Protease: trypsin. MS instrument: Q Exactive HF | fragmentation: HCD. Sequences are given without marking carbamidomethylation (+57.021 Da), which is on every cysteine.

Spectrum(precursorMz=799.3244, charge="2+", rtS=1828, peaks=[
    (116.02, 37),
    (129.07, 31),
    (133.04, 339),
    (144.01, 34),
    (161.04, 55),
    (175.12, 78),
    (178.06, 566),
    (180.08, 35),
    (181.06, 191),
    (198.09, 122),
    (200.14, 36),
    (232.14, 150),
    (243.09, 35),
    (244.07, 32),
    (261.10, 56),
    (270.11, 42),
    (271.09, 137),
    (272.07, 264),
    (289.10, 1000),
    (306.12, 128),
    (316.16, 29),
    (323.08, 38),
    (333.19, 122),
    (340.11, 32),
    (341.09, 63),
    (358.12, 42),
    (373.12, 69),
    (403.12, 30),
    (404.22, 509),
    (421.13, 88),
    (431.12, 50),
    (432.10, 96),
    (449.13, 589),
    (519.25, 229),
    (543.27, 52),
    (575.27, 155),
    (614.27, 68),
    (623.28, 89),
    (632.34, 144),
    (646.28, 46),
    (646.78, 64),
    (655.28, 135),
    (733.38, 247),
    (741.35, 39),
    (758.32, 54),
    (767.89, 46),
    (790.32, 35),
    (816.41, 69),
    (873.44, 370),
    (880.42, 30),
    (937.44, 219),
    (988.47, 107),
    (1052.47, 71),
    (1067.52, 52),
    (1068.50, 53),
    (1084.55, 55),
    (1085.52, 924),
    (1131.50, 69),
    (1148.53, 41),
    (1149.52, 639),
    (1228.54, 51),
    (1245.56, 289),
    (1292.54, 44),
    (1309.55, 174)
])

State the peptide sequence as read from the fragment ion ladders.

Precursor (2+) at m/z 799.3244: neutral mass 1596.634 Da.

y ladder, read from the C-terminal end, beginning with water plus a proton (19.018):
y1 175.12: +156.10 = R
y2 232.14: +57.02 = G
y3 333.19: +101.05 = T
y4 404.22: +71.03 = A
y5 519.25: +115.03 = D
y6 632.34: +113.09 = L/I
y7 733.38: +101.04 = T
y8 880.42: +147.04 = M(+15.99)
y9 937.44: +57.02 = G
y10 1052.47: +115.03 = maybe D
y11 1149.52: +97.05 = P
y12 1309.55: +160.03 = C(+57.02)
Whole peptide (MH+) minus the last y ion: 288.09 = a gap (could be C(+57.02) + Q, in either order)

With a proton (1.007) as the starting point, the b ladder from the N-terminus reads:
b2 289.10: +288.09 = a gap (could be C(+57.02) + Q, in either order)
b3 449.13: +160.03 = C(+57.02)

Combined: (288.09 Da)CP(115.03 Da)GM[Oxidation]TLDATGR. These steps give only the mass of each gap. L = Leu or Ile.

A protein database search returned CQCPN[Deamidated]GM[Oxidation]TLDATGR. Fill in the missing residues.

288.09: C[Carbamidomethyl]Q, 288.089 by calculation
115.03: N[Deamidated], 115.027 by calculation
Its calculated mass is 1596.633 Da, and the precursor gives 1596.634.

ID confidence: almost certain
Fragment ions:
133.04  a1
175.12  y1
232.14  y2
261.10  a2
270.11  int(PN[Deamidated]G)
271.09  b2-H2O
272.07  b2-NH3
289.10  b2
316.16  y3-NH3
333.19  y3
373.12  int(CPN[Deamidated])
404.22  y4
421.13  a3
431.12  b3-H2O
432.10  b3-NH3
449.13  b3
519.25  y5
575.27  y11++
623.28  y12-CH4SO++
632.34  y6
646.28  y12-H2O++
646.78  y12-H2O++ isotope
655.28  y12++
733.38  y7
790.32  parent-H2O++
873.44  y9-CH4SO
880.42  y8
937.44  y9
988.47  y10-CH4SO
1052.47  y10
1085.52  y11-CH4SO
1131.50  y11-H2O
1149.52  y11
1245.56  y12-CH4SO
1309.55  y12